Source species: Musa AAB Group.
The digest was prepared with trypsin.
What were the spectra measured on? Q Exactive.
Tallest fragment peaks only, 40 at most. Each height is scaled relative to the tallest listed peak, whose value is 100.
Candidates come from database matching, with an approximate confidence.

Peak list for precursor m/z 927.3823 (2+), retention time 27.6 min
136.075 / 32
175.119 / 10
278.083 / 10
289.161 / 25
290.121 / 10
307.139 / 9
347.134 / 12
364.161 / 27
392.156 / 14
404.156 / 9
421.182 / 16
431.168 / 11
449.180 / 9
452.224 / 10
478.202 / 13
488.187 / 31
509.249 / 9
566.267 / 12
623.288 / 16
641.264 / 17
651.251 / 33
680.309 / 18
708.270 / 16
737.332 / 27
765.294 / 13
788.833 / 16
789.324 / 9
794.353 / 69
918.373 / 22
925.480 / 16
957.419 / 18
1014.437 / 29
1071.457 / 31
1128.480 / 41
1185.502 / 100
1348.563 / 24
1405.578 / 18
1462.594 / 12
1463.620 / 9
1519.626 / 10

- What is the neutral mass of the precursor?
  The value is 1852.750 Da, the product of (m/z − 1.00728) and 2.

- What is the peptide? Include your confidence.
  GGYGGGGYGGGGYGGGGGGYGGR
Assignment confidence: 0.99

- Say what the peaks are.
  175.119 = y1, 289.161 = y3, 452.224 = y4, 509.249 = y5, 566.267 = y6, 623.288 = y7, 680.309 = y8, 737.332 = y9, 794.353 = y10, 957.419 = y11, 1014.437 = y12, 1071.457 = y13, 1128.480 = y14, 1185.502 = y15, 1348.563 = y16, 1405.578 = y17, 1462.594 = y18, 1519.626 = y19, 788.833 = y20^2+, 392.156 = b5, 449.180 = b6, 431.168 = b6-H2O, 488.187 = b7-H2O, 651.251 = b8-H2O, 708.270 = b9-H2O, 765.294 = b10-H2O, 364.161 = a5, 421.182 = a6, 918.373 = precursor-H2O^2+, 136.075 = imm. Y